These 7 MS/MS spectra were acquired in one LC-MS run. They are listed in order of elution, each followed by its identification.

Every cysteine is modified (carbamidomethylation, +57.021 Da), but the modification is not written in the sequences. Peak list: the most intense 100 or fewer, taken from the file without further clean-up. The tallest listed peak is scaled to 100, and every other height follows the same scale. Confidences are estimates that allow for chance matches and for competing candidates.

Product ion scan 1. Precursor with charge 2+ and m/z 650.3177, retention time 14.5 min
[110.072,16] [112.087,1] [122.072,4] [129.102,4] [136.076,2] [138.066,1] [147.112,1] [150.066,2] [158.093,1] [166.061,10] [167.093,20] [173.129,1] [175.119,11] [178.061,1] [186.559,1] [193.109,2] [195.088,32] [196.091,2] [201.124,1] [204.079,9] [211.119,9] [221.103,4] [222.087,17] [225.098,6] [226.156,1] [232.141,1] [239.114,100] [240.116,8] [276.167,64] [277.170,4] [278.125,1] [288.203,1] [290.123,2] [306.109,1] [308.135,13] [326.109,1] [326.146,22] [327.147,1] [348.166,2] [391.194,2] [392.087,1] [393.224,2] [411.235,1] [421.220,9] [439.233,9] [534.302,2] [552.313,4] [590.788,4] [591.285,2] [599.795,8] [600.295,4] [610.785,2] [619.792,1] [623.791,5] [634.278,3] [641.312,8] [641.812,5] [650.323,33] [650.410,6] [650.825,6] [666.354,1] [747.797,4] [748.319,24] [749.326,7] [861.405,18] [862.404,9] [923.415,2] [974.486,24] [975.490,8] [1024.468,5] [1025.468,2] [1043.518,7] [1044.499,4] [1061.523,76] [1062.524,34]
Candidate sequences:
1. THSLINNEDTR (secure)
Modifications: none | Species: Myxococcus xanthus
Matched peaks: 110.072 = immonium H, 112.087 = immonium R-NH3, 158.093 = y1-NH3, 173.129 = internal SL-CO, 175.119 = y1, 201.124 = internal SL, 211.119 = a2, 221.103 = b2-H2O, 225.098 = internal HS, 239.114 = b2, 240.116 = b2 isotope, 276.167 = y2, 277.170 = y2 isotope, 308.135 = b3-H2O, 326.146 = b3, 327.147 = b3 isotope, 391.194 = y3, 411.235 = a4, 421.220 = b4-H2O, 439.233 = b4, 534.302 = b5-H2O, 552.313 = b5, 590.788 = y10-H2O^2, 591.285 = y10-H2O^2 isotope, 599.795 = y10^2, 600.295 = y10^2 isotope, 634.278 = y5, 641.312 = prec-H2O^2, 641.812 = prec-H2O^2 isotope, 666.354 = b6, 748.319 = y6, 749.326 = y6 isotope, 861.405 = y7, 862.404 = y7 isotope, 974.486 = y8, 975.490 = y8 isotope, 1024.468 = b9, 1025.468 = b9 isotope, 1043.518 = y9-H2O, 1044.499 = y9-NH3, 1061.523 = y9, 1062.524 = y9 isotope

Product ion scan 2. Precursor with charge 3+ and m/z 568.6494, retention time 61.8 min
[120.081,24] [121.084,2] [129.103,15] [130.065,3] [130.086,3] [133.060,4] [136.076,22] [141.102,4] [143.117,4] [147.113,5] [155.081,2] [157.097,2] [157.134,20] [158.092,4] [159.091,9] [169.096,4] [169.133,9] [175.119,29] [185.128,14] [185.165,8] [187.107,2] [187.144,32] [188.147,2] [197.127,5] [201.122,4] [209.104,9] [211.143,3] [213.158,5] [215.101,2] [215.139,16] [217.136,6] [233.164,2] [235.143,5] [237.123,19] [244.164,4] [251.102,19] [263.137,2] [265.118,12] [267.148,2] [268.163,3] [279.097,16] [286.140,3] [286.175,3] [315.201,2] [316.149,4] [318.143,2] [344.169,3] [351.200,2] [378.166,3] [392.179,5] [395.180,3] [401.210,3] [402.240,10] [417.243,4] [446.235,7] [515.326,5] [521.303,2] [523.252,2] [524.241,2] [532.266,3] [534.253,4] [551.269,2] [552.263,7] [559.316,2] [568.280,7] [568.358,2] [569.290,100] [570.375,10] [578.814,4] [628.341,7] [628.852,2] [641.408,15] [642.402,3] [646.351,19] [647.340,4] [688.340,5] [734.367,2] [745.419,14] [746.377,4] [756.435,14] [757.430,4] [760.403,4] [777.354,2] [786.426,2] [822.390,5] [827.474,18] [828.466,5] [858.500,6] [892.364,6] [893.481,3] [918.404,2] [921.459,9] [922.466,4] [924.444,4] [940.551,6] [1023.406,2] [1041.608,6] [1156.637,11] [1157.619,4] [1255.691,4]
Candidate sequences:
1. LATYVDTLADAGLRPK (secure)
Modifications: none | Species: Myxococcus xanthus
Matched peaks: 129.103 = y1-H2O, 130.086 = y1-NH3, 136.076 = immonium Y, 147.113 = y1, 157.134 = a2, 185.128 = b2, 244.164 = y2, 268.163 = b3-H2O, 286.175 = b3, 316.149 = internal VDT, 378.166 = internal YVD, 521.303 = y10^2, 570.375 = y5, 578.814 = y11^2, 628.341 = y12^2, 641.408 = y6, 746.377 = b7-H2O, 756.435 = y7, 760.403 = y14^2, 827.474 = y8, 940.551 = y9, 1041.608 = y10, 1156.637 = y11, 1255.691 = y12

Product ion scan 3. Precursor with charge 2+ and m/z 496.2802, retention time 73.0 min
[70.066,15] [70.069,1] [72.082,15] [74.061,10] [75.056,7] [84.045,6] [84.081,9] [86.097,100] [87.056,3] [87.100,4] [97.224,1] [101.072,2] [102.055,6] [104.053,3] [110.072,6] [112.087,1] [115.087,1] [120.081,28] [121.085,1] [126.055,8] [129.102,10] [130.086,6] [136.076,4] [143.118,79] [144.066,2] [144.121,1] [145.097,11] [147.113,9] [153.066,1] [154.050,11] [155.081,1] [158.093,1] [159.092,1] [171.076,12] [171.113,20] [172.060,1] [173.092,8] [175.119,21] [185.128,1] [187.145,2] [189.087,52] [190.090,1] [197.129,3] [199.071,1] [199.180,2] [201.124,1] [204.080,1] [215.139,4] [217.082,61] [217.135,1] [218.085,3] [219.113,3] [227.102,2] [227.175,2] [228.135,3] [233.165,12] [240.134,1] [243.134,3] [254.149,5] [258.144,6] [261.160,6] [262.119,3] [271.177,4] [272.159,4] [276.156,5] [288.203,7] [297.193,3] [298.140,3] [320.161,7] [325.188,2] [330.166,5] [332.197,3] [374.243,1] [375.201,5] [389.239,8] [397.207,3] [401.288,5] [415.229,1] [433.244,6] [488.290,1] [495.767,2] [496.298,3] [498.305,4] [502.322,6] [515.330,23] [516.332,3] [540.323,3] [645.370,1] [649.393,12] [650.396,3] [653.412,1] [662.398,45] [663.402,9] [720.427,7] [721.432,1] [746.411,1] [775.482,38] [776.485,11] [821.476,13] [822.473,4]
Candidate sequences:
1. SELFNLIR (secure)
Modifications: none | Species: Myxococcus xanthus
Matched peaks: 84.045 = immonium E-H2O, 86.097 = immonium L/I, 87.056 = immonium N, 87.100 = immonium L/I isotope, 102.055 = immonium E, 112.087 = immonium R-NH3, 120.081 = immonium F, 121.085 = immonium F isotope, 158.093 = y1-NH3, 175.119 = y1, 189.087 = a2, 190.090 = a2 isotope, 199.071 = b2-H2O, 199.180 = internal LI-CO, 215.139 = internal EL-CO, 217.082 = b2, 218.085 = b2 isotope, 227.175 = internal LI, 228.135 = internal NL, 233.165 = internal LF-CO, 243.134 = internal EL, 261.160 = internal LF, 262.119 = internal FN, 271.177 = y2-NH3, 288.203 = y2, 330.166 = b3, 375.201 = internal LFN, 401.288 = y3, 488.290 = internal LFNL, 498.305 = y4-NH3, 515.330 = y4, 516.332 = y4 isotope, 645.370 = y5-NH3, 662.398 = y5, 663.402 = y5 isotope, 775.482 = y6, 776.485 = y6 isotope
Likely also present: GITAFLLEK, charge 2, m/z 496.29; its peaks: 147.113 = y1, 171.113 = b2, 272.159 = b3, 276.156 = y2, 389.239 = y3, 502.322 = y4, 649.393 = y5, 720.427 = y6, 821.476 = y7

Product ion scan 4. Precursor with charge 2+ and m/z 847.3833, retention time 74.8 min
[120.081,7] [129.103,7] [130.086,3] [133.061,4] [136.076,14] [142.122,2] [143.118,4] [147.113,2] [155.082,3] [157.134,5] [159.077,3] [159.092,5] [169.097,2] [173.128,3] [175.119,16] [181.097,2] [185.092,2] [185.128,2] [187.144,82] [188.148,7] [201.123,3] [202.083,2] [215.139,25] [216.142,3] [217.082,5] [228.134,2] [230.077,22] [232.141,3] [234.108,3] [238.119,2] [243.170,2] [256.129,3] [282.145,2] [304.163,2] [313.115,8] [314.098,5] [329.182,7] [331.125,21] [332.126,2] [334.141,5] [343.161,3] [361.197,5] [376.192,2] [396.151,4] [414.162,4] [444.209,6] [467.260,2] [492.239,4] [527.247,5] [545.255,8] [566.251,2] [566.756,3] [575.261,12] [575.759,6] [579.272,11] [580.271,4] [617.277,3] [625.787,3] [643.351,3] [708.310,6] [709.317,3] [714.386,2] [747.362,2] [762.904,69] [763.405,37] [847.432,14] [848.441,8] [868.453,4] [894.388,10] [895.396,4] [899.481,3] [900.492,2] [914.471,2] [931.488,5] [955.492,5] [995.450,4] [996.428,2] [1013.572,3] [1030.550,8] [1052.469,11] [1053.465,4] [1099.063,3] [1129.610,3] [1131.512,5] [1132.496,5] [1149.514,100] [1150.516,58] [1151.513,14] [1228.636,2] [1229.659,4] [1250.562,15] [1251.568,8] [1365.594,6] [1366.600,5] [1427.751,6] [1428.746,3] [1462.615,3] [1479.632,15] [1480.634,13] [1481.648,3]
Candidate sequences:
1. TINDTPGTWESMWR (secure)
Modifications: none | Species: Myxococcus xanthus
Matched peaks: 155.082 = internal PG, 159.077 = internal GT, 159.092 = immonium W, 175.119 = y1, 187.144 = a2, 188.148 = a2 isotope, 202.083 = internal ND-CO, 215.139 = b2, 216.142 = b2 isotope, 217.082 = internal DT, 228.134 = internal IN, 230.077 = internal ND, 238.119 = internal TPG-H2O, 256.129 = internal TPG, 313.115 = internal NDT-H2O, 329.182 = b3, 331.125 = internal NDT, 332.126 = internal NDT isotope, 343.161 = internal IND, 361.197 = y2, 444.209 = b4, 492.239 = y3, 527.247 = b5-H2O, 545.255 = b5, 566.251 = y9-H2O^2, 575.261 = y9^2, 575.759 = y9^2 isotope, 579.272 = y4, 580.271 = y4 isotope, 617.277 = y10-NH3^2, 625.787 = y10^2, 708.310 = y5, 709.317 = y5 isotope, 894.388 = y6, 895.396 = y6 isotope, 995.450 = y7, 1052.469 = y8, 1053.465 = y8 isotope, 1131.512 = y9-H2O, 1132.496 = y9-NH3, 1149.514 = y9, 1150.516 = y9 isotope, 1151.513 = y9 2nd isotope, 1250.562 = y10, 1251.568 = y10 isotope, 1365.594 = y11, 1366.600 = y11 isotope, 1462.615 = y12-NH3, 1479.632 = y12, 1480.634 = y12 isotope, 1481.648 = y12 2nd isotope
Likely also present: GLPPSNVVALELESGGR, charge 2, m/z 847.96; its peaks: 232.141 = y2, 376.192 = y4, 747.362 = y7, 931.488 = y9, 1030.550 = y10, 1427.751 = y14

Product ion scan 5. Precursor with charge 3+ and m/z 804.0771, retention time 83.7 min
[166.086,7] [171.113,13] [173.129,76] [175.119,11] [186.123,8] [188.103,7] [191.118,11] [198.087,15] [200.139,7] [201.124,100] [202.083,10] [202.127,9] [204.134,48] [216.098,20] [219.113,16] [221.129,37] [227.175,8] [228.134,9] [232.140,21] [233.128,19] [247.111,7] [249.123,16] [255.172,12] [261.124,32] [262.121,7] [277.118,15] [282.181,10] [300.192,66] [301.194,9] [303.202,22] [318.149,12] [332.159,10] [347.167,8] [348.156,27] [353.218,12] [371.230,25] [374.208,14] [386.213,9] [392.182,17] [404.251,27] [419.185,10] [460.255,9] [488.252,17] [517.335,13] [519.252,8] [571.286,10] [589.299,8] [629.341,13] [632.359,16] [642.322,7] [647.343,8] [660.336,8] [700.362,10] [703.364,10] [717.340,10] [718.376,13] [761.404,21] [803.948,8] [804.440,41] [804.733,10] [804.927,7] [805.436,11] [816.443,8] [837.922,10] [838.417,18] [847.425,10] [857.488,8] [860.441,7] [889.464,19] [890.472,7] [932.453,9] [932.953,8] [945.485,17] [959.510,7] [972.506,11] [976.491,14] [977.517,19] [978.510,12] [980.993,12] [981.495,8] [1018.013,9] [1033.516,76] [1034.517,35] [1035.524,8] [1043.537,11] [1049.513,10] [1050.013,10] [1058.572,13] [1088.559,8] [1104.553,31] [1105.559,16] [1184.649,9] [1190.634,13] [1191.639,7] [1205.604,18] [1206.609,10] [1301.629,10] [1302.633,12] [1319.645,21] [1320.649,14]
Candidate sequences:
1. SLVAFEAPYINTAGSQEDLTVGK (secure)
Modifications: none | Species: Myxococcus xanthus
Matched peaks: 171.113 = internal VA, 173.129 = a2, 186.123 = y2-H2O, 188.103 = internal NT-CO, 191.118 = internal AF-CO, 198.087 = internal NT-H2O, 200.139 = internal IN-CO, 201.124 = b2, 202.127 = b2 isotope, 204.134 = y2, 216.098 = internal NT, 219.113 = internal AF, 228.134 = internal IN, 233.128 = internal PY-CO, 249.123 = internal FE-CO, 261.124 = internal PY, 277.118 = internal FE, 282.181 = b3-H2O, 300.192 = b3, 301.194 = b3 isotope, 303.202 = y3, 332.159 = internal APY, 348.156 = internal AFE, 353.218 = b4-H2O, 371.230 = b4, 374.208 = internal PYI, 404.251 = y4, 488.252 = internal PYIN, 517.335 = y5, 589.299 = internal PYINT, 632.359 = y6, 647.343 = b6, 660.336 = internal PYINTA, 700.362 = b7-H2O, 718.376 = b7, 761.404 = y7, 837.922 = y16-H2O^2, 838.417 = y16-NH3^2, 889.464 = y8, 890.472 = y8 isotope, 976.491 = y9, 1033.516 = y10, 1034.517 = y10 isotope, 1035.524 = y10 2nd isotope, 1104.553 = y11, 1105.559 = y11 isotope, 1205.604 = prec^2, 1301.629 = y13-H2O, 1302.633 = y13-H2O isotope, 1319.645 = y13, 1320.649 = y13 isotope

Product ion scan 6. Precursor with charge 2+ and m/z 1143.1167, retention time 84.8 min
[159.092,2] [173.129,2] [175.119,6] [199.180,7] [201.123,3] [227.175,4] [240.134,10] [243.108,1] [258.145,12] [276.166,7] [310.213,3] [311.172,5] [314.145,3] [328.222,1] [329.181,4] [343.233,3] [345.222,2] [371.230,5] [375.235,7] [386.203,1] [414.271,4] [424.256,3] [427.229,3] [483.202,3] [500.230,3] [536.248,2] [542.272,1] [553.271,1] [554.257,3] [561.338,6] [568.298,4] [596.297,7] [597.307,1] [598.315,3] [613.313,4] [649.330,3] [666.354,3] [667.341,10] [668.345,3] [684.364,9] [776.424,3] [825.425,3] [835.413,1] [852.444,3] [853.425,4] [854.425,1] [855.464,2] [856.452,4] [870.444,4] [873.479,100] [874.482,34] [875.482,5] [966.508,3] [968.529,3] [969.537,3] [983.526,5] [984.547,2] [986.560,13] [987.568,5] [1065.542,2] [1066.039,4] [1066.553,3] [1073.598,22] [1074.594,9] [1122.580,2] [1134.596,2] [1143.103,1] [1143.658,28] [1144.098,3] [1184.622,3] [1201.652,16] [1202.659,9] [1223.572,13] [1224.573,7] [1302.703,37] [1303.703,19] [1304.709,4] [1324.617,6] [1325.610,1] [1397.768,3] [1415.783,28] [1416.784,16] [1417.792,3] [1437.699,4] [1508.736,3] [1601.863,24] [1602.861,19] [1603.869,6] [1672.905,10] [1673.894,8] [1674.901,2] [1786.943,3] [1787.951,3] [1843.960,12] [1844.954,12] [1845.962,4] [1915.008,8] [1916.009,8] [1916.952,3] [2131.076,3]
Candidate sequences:
1. GSIIAGNAWLTQSIPSQSVVTR (secure)
Modifications: none | Species: Myxococcus xanthus
Matched peaks: 159.092 = immonium W, 173.129 = internal SI-CO, 175.119 = y1, 199.180 = internal II-CO, 201.123 = internal SI, 227.175 = internal II, 240.134 = b3-H2O, 243.108 = internal AGN, 258.145 = b3, 276.166 = y2, 311.172 = internal QSI-H2O, 314.145 = internal AGNA, 329.181 = internal QSI, 343.233 = a4, 371.230 = b4, 375.235 = y3, 424.256 = b5-H2O, 561.338 = y5, 596.297 = b7-NH3, 598.315 = internal PSQSVV, 666.354 = b8-H2O, 667.341 = b8-NH3, 668.345 = b8-NH3 isotope, 684.364 = b8, 776.424 = y7, 852.444 = b9-H2O, 853.425 = b9-NH3, 854.425 = b9-NH3 isotope, 855.464 = y8-H2O, 856.452 = y8-NH3, 870.444 = b9, 873.479 = y8, 874.482 = y8 isotope, 875.482 = y8 2nd isotope, 966.508 = b10-NH3, 983.526 = b10, 986.560 = y9, 987.568 = y9 isotope, 1073.598 = y10, 1074.594 = y10 isotope, 1184.622 = y11-NH3, 1201.652 = y11, 1202.659 = y11 isotope, 1302.703 = y12, 1303.703 = y12 isotope, 1304.709 = y12 2nd isotope, 1397.768 = y13-H2O, 1415.783 = y13, 1416.784 = y13 isotope, 1417.792 = y13 2nd isotope, 1601.863 = y14, 1602.861 = y14 isotope, 1603.869 = y14 2nd isotope, 1672.905 = y15, 1673.894 = y15 isotope, 1674.901 = y15 2nd isotope, 1786.943 = y16, 1787.951 = y16 isotope, 1843.960 = y17, 1844.954 = y17 isotope, 1845.962 = y17 2nd isotope, 1915.008 = y18, 1916.009 = y18 isotope

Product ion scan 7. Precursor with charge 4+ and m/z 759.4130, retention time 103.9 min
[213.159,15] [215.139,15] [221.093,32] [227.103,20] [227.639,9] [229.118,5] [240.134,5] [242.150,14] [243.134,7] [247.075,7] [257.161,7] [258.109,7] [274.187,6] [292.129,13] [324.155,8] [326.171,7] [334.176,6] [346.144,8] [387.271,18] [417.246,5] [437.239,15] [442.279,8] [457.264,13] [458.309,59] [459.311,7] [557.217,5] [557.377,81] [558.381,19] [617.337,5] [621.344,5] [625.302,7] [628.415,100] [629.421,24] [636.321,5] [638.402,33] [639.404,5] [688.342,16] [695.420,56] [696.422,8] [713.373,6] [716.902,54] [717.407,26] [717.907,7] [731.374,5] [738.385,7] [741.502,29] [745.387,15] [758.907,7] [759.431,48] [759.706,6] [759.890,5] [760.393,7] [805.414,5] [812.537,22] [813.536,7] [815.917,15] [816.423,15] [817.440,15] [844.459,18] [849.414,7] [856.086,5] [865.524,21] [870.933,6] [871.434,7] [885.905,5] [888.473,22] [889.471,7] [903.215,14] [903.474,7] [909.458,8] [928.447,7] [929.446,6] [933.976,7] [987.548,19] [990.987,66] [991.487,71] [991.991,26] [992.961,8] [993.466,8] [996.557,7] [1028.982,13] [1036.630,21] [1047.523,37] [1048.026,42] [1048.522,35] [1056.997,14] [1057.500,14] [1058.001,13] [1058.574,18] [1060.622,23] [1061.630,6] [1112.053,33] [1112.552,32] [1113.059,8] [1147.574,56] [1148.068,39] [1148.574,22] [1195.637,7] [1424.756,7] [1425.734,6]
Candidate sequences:
1. IVGETGGKDFIVAHPSAADDLEALAVAIVR (probable)
Modifications: none | Species: Myxococcus xanthus
Matched peaks: 213.159 = b2, 215.139 = internal LE-CO, 229.118 = internal DL, 242.150 = internal AVA, 243.134 = internal LE, 257.161 = y2-NH3, 258.109 = internal AAD, 274.187 = y2, 387.271 = y3, 458.309 = y4, 459.311 = y4 isotope, 557.217 = internal PSAADD, 557.377 = y5, 558.381 = y5 isotope, 628.415 = y6, 629.421 = y6 isotope, 741.502 = y7, 812.537 = y8, 813.536 = y8 isotope, 990.987 = b20^2, 991.487 = b20^2 isotope, 991.991 = b20^2 2nd isotope, 1047.523 = b21^2, 1048.026 = b21^2 isotope, 1048.522 = b21^2 2nd isotope, 1112.053 = b22^2, 1112.552 = b22^2 isotope, 1113.059 = b22^2 2nd isotope, 1147.574 = b23^2, 1148.068 = b23^2 isotope, 1148.574 = b23^2 2nd isotope, 1424.756 = b14

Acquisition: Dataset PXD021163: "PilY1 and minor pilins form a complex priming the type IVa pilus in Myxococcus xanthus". Source organism: Myxococcus xanthus DK 1622. Sample conditions: strain: DK1622 derivative. Protein digestion was performed with trypsin. For these measurements the instrument was Q Exactive.